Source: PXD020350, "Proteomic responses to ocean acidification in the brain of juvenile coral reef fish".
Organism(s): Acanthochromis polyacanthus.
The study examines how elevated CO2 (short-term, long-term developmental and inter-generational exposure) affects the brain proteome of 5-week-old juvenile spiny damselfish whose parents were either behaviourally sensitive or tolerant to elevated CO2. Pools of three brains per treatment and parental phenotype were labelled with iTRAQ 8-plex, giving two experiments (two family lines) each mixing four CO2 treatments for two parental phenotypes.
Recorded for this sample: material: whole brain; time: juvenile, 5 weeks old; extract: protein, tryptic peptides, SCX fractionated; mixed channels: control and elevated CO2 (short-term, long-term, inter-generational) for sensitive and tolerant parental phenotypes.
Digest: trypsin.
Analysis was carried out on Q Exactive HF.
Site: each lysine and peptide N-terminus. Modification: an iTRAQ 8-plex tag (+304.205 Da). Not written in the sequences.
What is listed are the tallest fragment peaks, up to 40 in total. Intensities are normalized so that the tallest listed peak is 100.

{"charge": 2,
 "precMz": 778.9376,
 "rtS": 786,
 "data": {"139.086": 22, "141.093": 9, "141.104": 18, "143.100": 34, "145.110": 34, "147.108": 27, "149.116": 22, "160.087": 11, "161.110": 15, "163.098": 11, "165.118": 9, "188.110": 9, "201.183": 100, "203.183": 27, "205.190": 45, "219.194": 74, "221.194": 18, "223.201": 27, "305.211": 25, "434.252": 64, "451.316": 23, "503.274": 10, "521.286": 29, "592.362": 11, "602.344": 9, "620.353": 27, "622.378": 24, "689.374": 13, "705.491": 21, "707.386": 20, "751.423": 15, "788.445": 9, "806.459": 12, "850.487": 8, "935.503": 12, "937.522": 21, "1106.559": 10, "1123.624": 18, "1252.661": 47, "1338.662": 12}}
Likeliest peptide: ESVSVEGNK
Confidence in the match: 99%
Other contenders: none close
Calculated mass: 1555.8667 Da; Precursor error: -3.9 ppm; Explained intensity: 38%
Ion assignments: cleaved tag (305.211), b1 (434.252), y1 (451.316), b2-18 (503.274), b2 (521.286), a3 (592.362), b3-18 (602.344), b3 (620.353), y3 (622.378), b4-18 (689.374), b4 (707.386), y4 (751.423), b5-18 (788.445), b5 (806.459), y5 (850.487), b6 (935.503), y6 (937.522), b8 (1106.559), y8 (1123.624)